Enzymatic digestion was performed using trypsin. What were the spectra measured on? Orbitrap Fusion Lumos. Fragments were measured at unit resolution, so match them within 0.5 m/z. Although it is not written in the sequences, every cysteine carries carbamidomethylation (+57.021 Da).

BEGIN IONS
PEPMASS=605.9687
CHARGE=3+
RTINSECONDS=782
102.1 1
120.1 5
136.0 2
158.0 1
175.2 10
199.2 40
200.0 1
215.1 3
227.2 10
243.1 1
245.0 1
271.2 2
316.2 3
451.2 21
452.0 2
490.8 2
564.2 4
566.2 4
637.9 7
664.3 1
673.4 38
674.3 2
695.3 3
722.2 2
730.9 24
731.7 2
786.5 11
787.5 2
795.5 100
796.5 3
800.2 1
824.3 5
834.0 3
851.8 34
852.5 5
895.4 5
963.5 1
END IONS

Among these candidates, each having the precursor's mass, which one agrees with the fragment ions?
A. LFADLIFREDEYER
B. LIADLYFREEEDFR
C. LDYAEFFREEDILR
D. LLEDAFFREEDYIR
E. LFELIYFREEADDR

D

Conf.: 99%
What each peak is:
ion	m/z
y12^2+	795.5
a2	199.2
y10^2+	673.4
y13^2+	851.8
y11^2+	730.9
y3	451.2
y12-H2O^2+	786.5
y1	175.2
b2	227.2
y9^2+	637.9
imm F	120.1
y6	824.3
y8^2+	564.2
y4	566.2
y5	695.3
imm Y	136.0
y3 isotope	452.0